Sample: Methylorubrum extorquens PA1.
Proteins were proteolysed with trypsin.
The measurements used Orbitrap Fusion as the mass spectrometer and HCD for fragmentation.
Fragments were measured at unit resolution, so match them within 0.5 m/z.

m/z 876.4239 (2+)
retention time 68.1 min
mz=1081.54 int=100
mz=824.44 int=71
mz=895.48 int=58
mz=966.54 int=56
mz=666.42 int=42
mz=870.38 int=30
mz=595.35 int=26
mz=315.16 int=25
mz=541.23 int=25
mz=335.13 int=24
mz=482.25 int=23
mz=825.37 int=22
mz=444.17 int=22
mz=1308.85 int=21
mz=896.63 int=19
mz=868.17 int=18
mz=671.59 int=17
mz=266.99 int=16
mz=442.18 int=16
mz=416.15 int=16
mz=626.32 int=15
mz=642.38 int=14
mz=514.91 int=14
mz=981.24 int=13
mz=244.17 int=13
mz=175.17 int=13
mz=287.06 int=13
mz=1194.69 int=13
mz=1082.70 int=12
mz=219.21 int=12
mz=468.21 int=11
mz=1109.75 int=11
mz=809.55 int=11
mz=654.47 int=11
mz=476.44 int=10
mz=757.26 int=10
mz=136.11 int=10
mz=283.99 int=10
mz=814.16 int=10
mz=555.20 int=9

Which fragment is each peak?
y1: 175.17
b3: 244.17
b4: 315.16
y2: 335.13
a5: 416.15
b5: 444.17
y3: 482.25
b6-NH3: 541.23
y4: 595.35
b7-NH3: 654.47
y5: 666.42
y7: 824.44
y7 iso1: 825.37
y8: 895.48
y8 iso1: 896.63
y9: 966.54
y10: 1081.54
y10 iso1: 1082.70
y11: 1194.69

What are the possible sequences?
#1 VSGAENLDAAGTALFC[Carbamidomethyl]R [0.99]

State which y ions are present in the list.
y1, y2, y3, y4, y5, y7, y8, y9, y10 and y11.

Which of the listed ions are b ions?
b3, b4 and b5.

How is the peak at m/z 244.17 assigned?
m/z 244.17 represents b3, namely the first 3 residues (VSG), charge 1+.

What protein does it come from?
S9 family peptidase (KEC54_01255, A0AAX3WIF9), residues 201 to 217; the same sequence is also encoded elsewhere (other genes: 3).